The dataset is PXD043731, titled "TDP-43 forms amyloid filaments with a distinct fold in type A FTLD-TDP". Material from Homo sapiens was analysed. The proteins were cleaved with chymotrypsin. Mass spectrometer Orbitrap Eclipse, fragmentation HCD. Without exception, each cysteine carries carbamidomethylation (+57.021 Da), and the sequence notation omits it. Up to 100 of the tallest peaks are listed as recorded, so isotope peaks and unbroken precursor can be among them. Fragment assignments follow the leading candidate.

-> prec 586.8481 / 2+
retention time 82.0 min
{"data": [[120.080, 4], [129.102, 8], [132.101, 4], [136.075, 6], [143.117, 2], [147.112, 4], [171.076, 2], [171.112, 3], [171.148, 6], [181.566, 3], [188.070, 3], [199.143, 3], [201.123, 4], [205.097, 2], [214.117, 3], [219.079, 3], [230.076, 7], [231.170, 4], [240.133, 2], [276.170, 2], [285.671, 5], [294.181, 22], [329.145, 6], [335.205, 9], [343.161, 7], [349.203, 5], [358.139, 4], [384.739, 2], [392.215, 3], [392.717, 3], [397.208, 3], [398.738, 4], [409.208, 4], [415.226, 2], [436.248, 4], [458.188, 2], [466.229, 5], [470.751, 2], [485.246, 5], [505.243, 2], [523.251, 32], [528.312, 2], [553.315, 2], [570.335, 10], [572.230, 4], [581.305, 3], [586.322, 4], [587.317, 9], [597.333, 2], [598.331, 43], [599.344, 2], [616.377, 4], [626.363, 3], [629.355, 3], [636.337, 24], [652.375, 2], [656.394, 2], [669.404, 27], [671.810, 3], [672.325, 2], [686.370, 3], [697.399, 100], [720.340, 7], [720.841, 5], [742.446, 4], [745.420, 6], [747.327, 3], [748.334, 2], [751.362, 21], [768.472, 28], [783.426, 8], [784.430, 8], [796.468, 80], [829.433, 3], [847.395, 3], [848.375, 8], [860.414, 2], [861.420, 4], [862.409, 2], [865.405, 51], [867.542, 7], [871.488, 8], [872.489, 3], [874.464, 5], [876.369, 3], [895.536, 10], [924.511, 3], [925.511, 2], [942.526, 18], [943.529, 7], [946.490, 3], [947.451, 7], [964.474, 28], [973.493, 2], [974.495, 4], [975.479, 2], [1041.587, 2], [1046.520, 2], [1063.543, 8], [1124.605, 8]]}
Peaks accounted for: 132.101 is y1 +L, 231.170 is y2 +V, 415.226 is b4, 528.312 is b5 +I, 629.355 is b6 +T, 742.446 is b7 +L, 871.488 is b8 +E, 436.248 is b8++, 942.526 is b9 +A, 1041.587 is b10 +V, 924.511 is b9-H2O, 872.489 is b8 isotope, 925.511 is b9-H2O isotope, 943.529 is b9 isotope
Match: TGQKITLEAVL
Confidence in the match: 0.90
Also possible: -
Modifications: none | Chemical formula: C52H93N13O17 | Backbone bonds with an ion: 7 of 10 | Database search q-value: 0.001 | Protein: Zinc finger CCHC domain-containing protein 17 (ZCCHC17, Q9NP64) | Protein's organism: Homo sapiens | Stretches of unproven order: T1-K4